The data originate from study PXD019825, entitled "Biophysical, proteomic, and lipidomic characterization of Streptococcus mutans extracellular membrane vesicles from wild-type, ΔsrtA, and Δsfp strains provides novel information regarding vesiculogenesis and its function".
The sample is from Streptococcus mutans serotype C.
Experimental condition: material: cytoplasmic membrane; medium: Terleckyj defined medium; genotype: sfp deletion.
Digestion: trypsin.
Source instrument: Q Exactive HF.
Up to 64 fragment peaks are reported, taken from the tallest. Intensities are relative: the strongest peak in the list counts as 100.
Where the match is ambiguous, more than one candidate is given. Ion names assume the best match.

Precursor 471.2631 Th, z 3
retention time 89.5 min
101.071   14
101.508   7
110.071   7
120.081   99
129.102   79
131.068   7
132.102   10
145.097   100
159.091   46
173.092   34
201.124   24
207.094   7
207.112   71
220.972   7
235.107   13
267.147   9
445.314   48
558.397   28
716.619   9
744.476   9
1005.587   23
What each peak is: 445.314 = y4, 558.397 = y5 +L, 744.476 = y6 +W, 1005.587 = y8 +FN, 173.092 = b2 +TA, 129.102 = y1-H2O, 145.097 = a2, 207.112 = SF-CO internal, 235.107 = SF internal, 120.081 = immonium F, 159.091 = immonium W
Possible identities: {"TASFFNWLGLKK": 0.90}
PTMs: none
Elemental formula: C69H102N16O16
Mass error: +1.1 ppm
Matched intensity: 84%
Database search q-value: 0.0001
Taxon: Streptococcus mutans
Residues the ladder does not order: T1-A2, S3-F4, F5-N6, G9-K12